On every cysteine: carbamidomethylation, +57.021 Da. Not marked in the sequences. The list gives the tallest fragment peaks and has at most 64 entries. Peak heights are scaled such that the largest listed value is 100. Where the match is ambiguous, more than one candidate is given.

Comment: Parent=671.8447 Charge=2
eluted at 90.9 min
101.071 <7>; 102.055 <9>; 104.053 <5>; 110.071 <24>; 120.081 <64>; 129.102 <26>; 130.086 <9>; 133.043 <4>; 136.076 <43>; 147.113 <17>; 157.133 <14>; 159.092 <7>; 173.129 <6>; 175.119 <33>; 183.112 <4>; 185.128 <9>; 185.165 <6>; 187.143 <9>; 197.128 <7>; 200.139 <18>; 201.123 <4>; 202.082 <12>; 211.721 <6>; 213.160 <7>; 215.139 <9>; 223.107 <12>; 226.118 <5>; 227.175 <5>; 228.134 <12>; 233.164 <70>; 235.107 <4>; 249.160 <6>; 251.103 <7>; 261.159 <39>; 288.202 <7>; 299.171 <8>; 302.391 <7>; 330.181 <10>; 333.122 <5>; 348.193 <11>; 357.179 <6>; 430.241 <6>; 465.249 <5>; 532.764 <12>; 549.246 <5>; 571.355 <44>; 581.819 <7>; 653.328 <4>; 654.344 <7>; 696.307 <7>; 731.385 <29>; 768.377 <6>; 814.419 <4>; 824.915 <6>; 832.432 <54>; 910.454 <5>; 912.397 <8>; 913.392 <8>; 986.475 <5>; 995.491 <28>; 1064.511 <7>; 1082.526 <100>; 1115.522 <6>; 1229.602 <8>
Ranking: {"LFSYTCPSVLR": "99%"}
Modified residues: only the fixed ones | Theoretical neutral mass: 1341.6751 Da | Error: -0.2 ppm | Matched intensity: 64% | Backbone bonds with an ion: 8 of 10 | Stretches of unproven order: P7-V9
Assigned peaks:
120.081	imm F
133.043	imm C(cam)
136.076	imm Y
175.119	y(1)
185.165	int(VL-CO)
213.160	int(VL)
223.107	int(SY-CO)
233.164	a(2)
235.107	int(FS)
251.103	int(SY)
261.159	b(2)
288.202	y(2)
330.181	b(3)-H2O
348.193	b(3)
532.764	y(9)-H2O++
571.355	y(5)
731.385	y(6)
814.419	y(7)-H2O
832.432	y(7)
995.491	y(8)
1064.511	y(9)-H2O
1082.526	y(9)
1229.602	y(10)

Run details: The study covers Mus musculus and Rattus norvegicus. Recorded for this sample: material: brain membrane fraction; treatment: none (input membranes); method: Q Exactive HF-X, HCD top25. The digesting enzyme was trypsin. Dissociation method: HCD.